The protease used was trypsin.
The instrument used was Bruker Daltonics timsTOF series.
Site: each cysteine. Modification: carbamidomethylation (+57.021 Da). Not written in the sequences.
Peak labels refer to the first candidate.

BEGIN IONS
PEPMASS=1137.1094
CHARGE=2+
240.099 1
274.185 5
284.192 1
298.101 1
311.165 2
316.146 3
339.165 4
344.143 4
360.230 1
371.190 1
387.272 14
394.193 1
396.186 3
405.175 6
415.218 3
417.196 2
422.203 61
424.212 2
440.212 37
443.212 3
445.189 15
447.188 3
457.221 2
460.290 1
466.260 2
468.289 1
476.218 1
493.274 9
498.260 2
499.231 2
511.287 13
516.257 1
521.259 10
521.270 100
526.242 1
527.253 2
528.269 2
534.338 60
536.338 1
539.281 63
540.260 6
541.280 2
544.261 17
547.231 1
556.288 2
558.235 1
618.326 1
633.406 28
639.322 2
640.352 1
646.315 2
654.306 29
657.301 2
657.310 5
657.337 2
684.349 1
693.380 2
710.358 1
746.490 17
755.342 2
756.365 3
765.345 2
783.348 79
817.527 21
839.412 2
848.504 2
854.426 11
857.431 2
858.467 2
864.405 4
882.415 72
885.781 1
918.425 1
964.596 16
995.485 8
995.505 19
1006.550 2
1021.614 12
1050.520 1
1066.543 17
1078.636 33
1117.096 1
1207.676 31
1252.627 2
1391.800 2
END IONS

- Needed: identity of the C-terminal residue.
  R, that is, arginine.

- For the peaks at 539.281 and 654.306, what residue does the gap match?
  Observed difference: 115.025. Matching residue: aspartate (D). Residue mass: 115.027.

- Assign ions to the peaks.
  m/z 274.19: y2
m/z 387.27: y3
m/z 534.34: y4
m/z 633.41: y5
m/z 746.49: y6
m/z 817.53: y7
m/z 964.60: y8
m/z 1021.61: y9
m/z 1078.64: y10
m/z 1207.68: y11
m/z 1391.80: y13
m/z 240.10: b2
m/z 339.17: b3
m/z 440.21: b4
m/z 539.28: b5
m/z 654.31: b6
m/z 783.35: b7
m/z 882.42: b8
m/z 995.51: b9
m/z 1066.54: b10
m/z 422.20: b4-H2O
m/z 521.27: b5-H2O
m/z 765.35: b7-H2O
m/z 864.41: b8-H2O
m/z 511.29: a5
m/z 854.43: a8
m/z 344.14: int(VDE)
m/z 371.19: int(LAEG)
m/z 415.22: int(VTVD)
m/z 443.21: int(VDEV)
m/z 445.19: int(TVDE)

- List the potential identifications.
  * [-17.0265]-QQVTVDEVLAEGGFALVFLVR - very strong

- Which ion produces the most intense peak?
  m/z 521.270 corresponds to b5-H2O, i.e. the first 5 residues (QQVTV), charge 1+ after loss of water.

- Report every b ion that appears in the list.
  b2, b3, b4, b5, b6, b7, b8, b9 and b10.